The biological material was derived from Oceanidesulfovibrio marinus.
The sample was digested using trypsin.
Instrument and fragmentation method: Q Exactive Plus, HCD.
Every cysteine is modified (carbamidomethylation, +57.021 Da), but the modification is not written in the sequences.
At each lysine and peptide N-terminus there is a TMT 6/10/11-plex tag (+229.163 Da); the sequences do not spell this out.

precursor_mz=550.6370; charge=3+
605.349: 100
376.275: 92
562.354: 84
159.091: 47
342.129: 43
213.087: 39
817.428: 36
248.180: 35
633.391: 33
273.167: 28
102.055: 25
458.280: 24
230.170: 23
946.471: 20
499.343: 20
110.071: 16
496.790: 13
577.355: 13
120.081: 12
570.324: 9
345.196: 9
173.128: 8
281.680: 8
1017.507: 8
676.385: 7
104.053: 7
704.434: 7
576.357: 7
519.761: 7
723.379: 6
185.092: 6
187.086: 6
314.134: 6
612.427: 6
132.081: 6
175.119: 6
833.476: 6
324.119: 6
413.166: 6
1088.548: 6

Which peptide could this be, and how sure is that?
DLFPDEAAWK
Match confidence: almost certain, 99%

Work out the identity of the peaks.
605.35 -> b(3), 376.28 -> y(1), 562.35 -> y(2), 159.09 -> imm(W), 342.13 -> int. PDE, 213.09 -> int. PD, 817.43 -> b(5), 633.39 -> y(3), 273.17 -> y(2)-17^2+, 102.06 -> imm(E), 458.28 -> b(2), 230.17 -> whole tag, 946.47 -> b(6), 577.36 -> a(3), 120.08 -> imm(F), 345.20 -> b(1), 281.68 -> y(2)^2+, 1017.51 -> b(7), 704.43 -> y(4), 185.09 -> int. PD-28, 833.48 -> y(5), 324.12 -> int. PDE-18, 413.17 -> int. PDEA, 1088.55 -> b(8)

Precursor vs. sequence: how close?
The deviation from the calculated m/z of 550.6362 is +1.5 ppm.

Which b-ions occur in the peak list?
b1, b2, b3, b5, b6, b7 and b8.

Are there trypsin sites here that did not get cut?
Zero missed sites.

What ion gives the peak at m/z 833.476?
You are looking at y(5) at m/z 833.476, which corresponds to the last 5 residues (EAAWK), charge 1+.